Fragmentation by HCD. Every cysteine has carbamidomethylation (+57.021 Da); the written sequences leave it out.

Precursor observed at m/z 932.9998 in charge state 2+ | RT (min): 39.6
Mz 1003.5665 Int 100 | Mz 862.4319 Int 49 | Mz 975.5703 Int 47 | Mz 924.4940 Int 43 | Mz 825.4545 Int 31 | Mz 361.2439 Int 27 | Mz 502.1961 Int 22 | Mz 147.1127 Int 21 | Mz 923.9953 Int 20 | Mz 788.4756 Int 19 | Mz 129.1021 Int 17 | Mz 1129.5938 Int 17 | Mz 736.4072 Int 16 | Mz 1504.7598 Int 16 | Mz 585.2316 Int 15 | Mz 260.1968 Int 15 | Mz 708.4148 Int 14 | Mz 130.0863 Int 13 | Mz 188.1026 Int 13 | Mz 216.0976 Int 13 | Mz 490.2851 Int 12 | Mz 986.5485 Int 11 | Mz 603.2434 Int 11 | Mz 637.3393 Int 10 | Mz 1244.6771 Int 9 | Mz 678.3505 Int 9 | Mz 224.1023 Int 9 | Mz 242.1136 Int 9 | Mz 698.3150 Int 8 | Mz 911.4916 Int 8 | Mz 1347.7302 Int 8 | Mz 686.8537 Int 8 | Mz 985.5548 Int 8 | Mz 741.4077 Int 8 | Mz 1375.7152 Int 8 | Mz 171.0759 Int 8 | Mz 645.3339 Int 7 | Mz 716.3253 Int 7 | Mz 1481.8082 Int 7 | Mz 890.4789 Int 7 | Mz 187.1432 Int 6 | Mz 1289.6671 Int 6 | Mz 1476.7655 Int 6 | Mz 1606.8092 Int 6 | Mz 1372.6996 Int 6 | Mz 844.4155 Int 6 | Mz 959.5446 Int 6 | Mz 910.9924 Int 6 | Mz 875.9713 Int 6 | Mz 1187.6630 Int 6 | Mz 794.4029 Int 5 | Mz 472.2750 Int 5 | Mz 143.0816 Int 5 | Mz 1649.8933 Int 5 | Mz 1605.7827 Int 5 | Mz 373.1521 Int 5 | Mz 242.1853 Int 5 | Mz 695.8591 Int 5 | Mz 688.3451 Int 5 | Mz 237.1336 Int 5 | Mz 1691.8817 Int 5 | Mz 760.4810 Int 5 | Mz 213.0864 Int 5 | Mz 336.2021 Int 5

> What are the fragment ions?
147.11 y1+ +K, 260.20 y2+ +L, 361.24 y3+ +T, 490.29 y4+ +E, 678.35 y6+ +GM, 862.43 y8+ +PS, 1129.59 y11+ +PGI, 736.41 b6+, 890.48 b8+ +PG, 1003.57 b9+ +I, 1187.66 b11+ +PS, 1244.68 b12+ +G, 1375.72 b13+ +M, 688.35 b13++, 1504.76 b14+ +E, 1605.78 b15+ +T, 129.10 y1-H2O+, 130.09 y1-NH3+, 242.19 y2-H2O+, 472.28 y4-H2O+, 844.42 y8-H2O+, 985.55 b9-H2O+, 986.55 b9-NH3+, 794.40 b15-H2O++, 975.57 a9+, 1476.77 a14+, 924.00 p-H2O++, 924.49 p-NH3++, 224.10 internal PSG-H2O, 242.11 internal PSG, 373.15 internal PSGM, 502.20 internal PSGME, 603.24 internal PSGMET

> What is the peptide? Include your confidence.
FLEFKAPGIPSGMETLK, probability 0.99

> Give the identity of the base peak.
The peak at m/z 1003.5665 belongs to b9+, i.e. the first 9 residues (FLEFKAPGI), charge 1+.

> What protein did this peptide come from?
Sulfotransferase 1A1 (SULT1A1, P50225), residues 81 to 97.